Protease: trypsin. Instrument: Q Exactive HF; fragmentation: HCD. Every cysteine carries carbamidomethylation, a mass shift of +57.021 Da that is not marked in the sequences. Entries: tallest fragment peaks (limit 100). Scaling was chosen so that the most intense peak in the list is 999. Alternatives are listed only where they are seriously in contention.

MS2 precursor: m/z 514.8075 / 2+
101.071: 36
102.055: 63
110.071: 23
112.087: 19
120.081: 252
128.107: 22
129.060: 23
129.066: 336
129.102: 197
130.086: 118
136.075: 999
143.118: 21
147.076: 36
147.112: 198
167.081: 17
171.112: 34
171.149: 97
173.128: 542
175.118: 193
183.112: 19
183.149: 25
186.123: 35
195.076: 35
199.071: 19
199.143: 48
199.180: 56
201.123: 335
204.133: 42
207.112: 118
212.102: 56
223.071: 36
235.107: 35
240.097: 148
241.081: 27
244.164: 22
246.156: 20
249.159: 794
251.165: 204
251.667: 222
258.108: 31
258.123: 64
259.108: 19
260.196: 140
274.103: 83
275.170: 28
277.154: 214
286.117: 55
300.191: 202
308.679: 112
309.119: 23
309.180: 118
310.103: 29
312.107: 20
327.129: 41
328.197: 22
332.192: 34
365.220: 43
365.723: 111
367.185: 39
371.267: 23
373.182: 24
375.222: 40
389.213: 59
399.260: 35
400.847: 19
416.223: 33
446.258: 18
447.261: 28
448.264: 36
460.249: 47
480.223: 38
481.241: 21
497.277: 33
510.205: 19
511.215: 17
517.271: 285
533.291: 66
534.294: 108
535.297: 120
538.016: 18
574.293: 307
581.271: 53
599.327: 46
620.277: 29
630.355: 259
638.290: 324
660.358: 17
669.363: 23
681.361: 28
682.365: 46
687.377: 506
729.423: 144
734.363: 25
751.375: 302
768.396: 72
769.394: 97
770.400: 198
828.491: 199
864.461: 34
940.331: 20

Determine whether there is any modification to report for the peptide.
Modifications to report: none.

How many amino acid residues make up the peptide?
Number of residues: 12.

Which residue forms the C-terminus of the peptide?
Lysine, K.

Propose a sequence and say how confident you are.
TVVVIGAGGAGK
Assignment confidence: confident

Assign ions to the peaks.
a2 173.128, b2 201.123, y7 517.271, y8 630.355, b3 300.191, y10 828.491, y1 147.112, y1-H2O 129.102, y9 729.423, y1-NH3 130.086, y5 389.213, y6 460.249, y2 204.133, y2-H2O 186.123, b4 399.260, y4 332.192, y3 275.170, a4 371.267, b2-H2O 183.112

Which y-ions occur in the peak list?
y1, y2, y3, y4, y5, y6, y7, y8, y9 and y10.

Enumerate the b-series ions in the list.
b2, b3 and b4.

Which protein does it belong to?
Bifunctional 3-dehydroquinate dehydratase/shikimate dehydrogenase, chloroplastic (EMB3004, Q9SQT8, Arabidopsis thaliana), residues 455 to 466 (not unique: other genes encoding it, 2).